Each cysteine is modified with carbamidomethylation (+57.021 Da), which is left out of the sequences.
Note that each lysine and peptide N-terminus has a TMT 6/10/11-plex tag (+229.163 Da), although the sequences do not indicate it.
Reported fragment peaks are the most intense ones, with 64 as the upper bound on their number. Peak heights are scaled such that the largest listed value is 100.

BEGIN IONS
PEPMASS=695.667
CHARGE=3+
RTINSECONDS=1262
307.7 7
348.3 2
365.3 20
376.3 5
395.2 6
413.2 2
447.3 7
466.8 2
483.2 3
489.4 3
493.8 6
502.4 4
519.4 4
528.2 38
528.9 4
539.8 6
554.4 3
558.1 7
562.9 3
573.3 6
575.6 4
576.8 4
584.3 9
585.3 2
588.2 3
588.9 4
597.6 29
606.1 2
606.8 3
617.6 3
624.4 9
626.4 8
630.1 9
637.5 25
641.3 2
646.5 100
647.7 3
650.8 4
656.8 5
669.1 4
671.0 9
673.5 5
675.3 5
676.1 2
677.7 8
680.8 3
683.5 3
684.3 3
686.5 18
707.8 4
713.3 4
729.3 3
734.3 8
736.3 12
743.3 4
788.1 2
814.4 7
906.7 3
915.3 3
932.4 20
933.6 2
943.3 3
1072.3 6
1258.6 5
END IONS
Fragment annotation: b4²⁺ 365.3; y3-H2O 413.2; y8²⁺ 466.8; y4 502.4; b7-H3PO4²⁺ 528.2; y5 573.3; b8-H3PO4²⁺ 576.8; y11-H3PO4²⁺ 630.1; b9²⁺ 675.3; b10-H3PO4²⁺ 707.8; b4 729.3; y6 or y12²⁺ 736.3; b11-H3PO4²⁺ 743.3; y8 932.4; y11-H3PO4 1258.6
Match: RLDDQES[+79.9663]PVYAAQQR (confidence 0.99)
Modified residues: phosphorylation on S7; Elemental formula: C82[13C]4H139N25[15N]O32P; Measured neutral mass: 2083.979 Da

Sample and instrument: The biological material was derived from Homo sapiens. The sample: strain: HEK293T; material: cells; extract: phosphopeptide enrichment (Fe-NTA); fraction: 3. The protease used was trypsin. Instrument and fragmentation method: Orbitrap Fusion Lumos, CID. Fragments were measured at unit resolution, so match them within 0.5 m/z.